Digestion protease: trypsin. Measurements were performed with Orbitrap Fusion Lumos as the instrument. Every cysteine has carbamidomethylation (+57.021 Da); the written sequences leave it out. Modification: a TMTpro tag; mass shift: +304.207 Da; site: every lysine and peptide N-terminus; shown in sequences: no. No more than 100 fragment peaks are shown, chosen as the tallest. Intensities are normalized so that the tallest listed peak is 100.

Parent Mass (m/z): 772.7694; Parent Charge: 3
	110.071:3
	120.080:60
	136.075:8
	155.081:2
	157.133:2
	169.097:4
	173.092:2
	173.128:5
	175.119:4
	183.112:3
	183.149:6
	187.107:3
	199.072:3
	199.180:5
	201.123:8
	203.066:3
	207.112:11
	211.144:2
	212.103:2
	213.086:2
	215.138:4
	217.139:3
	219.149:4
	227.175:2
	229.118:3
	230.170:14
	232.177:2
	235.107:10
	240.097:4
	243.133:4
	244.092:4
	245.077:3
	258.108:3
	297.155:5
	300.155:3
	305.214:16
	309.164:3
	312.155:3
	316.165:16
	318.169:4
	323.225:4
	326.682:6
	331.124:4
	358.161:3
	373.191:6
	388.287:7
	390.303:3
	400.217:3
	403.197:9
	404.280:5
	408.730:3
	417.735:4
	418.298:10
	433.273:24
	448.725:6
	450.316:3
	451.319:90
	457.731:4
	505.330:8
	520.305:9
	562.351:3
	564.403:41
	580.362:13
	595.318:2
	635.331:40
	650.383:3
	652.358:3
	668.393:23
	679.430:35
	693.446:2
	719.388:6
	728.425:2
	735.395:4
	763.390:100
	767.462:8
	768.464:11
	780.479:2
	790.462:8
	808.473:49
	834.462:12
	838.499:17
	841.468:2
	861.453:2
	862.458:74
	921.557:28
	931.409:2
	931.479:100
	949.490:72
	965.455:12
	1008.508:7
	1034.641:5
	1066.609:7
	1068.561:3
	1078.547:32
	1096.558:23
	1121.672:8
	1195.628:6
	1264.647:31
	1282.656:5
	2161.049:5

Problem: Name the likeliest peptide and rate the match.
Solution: QSDQVSFVSLIEDLK [0.99]

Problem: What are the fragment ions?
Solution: y1 451.319, y2 564.403, y3 679.430, y4 808.473, y5 921.557, y6 1034.641, y7 1121.672, b1 433.273, b2 520.305, b3 635.331, b4 763.390, b5 862.458, b6 949.490, b7 1096.558, b8 1195.628, b9 1282.656, y4-H2O 790.462, b6-H2O 931.479, b7-H2O 1078.547, b9-H2O 1264.647, a4 735.395, a5 834.462, a7 1068.561, int. VS-H2O 169.097, int. SL-CO 173.128, int. SL-H2O 183.112, int. VS 187.107, int. LI-CO 199.180, int. SL 201.123, int. SD 203.066, int. SF-CO 207.112, int. IE-CO 215.138, int. LI 227.175, int. DL 229.118, int. SF 235.107, int. IE 243.133, int. DQ 244.092, int. ED 245.077, int. SDQ 331.124, int. IED 358.161, immonium F 120.080, intact tag 305.214